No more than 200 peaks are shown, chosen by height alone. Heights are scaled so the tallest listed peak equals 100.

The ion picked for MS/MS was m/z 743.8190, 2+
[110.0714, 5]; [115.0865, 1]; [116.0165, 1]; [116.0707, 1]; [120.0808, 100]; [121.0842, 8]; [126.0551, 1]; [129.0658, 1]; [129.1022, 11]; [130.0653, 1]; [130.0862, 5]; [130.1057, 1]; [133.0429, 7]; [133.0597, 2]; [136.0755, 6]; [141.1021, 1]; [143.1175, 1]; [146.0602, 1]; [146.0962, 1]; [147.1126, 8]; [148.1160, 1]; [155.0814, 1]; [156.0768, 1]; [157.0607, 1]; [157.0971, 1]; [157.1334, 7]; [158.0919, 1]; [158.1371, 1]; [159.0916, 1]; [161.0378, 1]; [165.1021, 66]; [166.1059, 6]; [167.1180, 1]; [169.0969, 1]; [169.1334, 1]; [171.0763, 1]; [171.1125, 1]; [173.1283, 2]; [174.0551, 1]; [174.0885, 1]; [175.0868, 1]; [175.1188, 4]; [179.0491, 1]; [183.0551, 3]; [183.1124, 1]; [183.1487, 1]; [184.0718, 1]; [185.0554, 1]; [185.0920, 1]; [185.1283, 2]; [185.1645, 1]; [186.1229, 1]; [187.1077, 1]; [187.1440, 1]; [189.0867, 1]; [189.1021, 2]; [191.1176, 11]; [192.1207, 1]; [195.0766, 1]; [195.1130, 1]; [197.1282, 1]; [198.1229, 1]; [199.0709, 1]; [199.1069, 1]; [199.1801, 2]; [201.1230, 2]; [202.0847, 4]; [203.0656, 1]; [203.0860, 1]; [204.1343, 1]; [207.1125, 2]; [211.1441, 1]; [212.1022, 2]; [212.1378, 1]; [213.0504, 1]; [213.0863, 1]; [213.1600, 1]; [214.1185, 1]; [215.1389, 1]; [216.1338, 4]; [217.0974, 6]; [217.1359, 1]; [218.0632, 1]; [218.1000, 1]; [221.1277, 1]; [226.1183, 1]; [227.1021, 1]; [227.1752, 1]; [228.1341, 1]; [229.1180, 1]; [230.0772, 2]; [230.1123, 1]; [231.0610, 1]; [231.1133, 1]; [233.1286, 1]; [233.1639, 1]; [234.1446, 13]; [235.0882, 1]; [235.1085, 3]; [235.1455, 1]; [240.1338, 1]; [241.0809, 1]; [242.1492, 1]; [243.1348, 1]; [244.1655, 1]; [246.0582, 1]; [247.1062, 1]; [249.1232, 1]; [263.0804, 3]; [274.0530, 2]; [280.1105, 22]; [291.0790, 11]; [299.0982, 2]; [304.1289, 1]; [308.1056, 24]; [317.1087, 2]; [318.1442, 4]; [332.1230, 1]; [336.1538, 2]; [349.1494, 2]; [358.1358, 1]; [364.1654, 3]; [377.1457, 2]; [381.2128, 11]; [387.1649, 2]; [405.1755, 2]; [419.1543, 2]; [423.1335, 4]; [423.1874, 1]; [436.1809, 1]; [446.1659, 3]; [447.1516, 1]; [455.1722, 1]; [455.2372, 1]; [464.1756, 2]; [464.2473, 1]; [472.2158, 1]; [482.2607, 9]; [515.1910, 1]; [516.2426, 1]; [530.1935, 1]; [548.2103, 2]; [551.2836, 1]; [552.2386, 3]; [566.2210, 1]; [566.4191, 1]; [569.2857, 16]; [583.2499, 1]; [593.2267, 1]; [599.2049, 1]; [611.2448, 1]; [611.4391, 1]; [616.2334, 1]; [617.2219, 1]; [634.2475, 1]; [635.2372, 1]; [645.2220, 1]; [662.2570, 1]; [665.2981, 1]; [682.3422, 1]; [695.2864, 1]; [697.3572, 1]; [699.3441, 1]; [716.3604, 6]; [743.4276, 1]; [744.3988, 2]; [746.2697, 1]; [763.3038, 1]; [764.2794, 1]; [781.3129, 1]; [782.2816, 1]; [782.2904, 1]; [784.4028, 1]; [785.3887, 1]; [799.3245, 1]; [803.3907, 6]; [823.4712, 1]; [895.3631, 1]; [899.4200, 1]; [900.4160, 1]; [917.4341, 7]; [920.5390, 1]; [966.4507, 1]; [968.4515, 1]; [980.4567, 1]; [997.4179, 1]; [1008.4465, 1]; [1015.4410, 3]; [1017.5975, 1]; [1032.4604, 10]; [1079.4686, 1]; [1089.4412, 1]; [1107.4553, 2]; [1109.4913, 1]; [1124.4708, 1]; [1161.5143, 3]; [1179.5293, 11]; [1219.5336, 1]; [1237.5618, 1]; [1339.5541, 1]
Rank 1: FC(cam)FDNSFSTFSK (99%)
Mods: carbamidomethylation on C2; Chemical formula: C68H91N15O21S; Calculated mass: 1485.6235 Da; Precursor error: -0.0 ppm; Observed mass: 1485.623 Da; Residues whose order the peaks leave open: none
Peak annotations: imm(F) (120.0808), imm(F) isotope (121.0842), y1-H2O (129.1022), y1-NH3 (130.0862), y1-H2O isotope (130.1057), imm(C(cam)) (133.0429), y1 (147.1126), y1 isotope (148.1160), internal-ST-H2O (171.0763), internal-ST (189.0867), internal-SF-CO (207.1125), y2-H2O (216.1338), internal-SF-H2O (217.0974), y2-H2O isotope (217.1359), internal-SF-H2O isotope (218.1000), internal-TF-CO (221.1277), internal-DN (230.0772), internal-TF-H2O (231.1133), y2 (234.1446), internal-SF (235.1085), y2 isotope (235.1455), internal-TF (249.1232), a2 (280.1105), internal-DNS-H2O (299.0982), b2 (308.1056), internal-DNS (317.1087), internal-FST-H2O (318.1442), internal-FST (336.1538), internal-NSF (349.1494), internal-FDN (377.1457), y3 (381.2128), internal-C(cam)FD (423.1335), internal-SFST (423.1874), internal-NSFS (436.1809), b3 (455.1722), internal-FDNS (464.1756), y4-H2O (464.2473), y4 (482.2607), y5-H2O (551.2836), y5 (569.2857), y6 (716.3604), y7-H2O (785.3887), y7 (803.3907), y8-H2O (899.4200), y8-NH3 (900.4160), y8 (917.4341), y9-NH3 (1015.4410), y9 (1032.4604), y10-H2O (1161.5143), y10 (1179.5293), y11 (1339.5541)

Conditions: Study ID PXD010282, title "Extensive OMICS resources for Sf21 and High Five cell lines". Species in the dataset: Spodoptera frugiperda and Trichoplusia ni. Sample conditions: strain: Sf21; material: cells; extract: tryptic peptides, high pH reversed-phase prefractionated; method: MaxQuant Andromeda peak list, HCD FTMS. The peptides result from digestion with trypsin. Charge deconvolution was applied to those fragments whose charge was readable.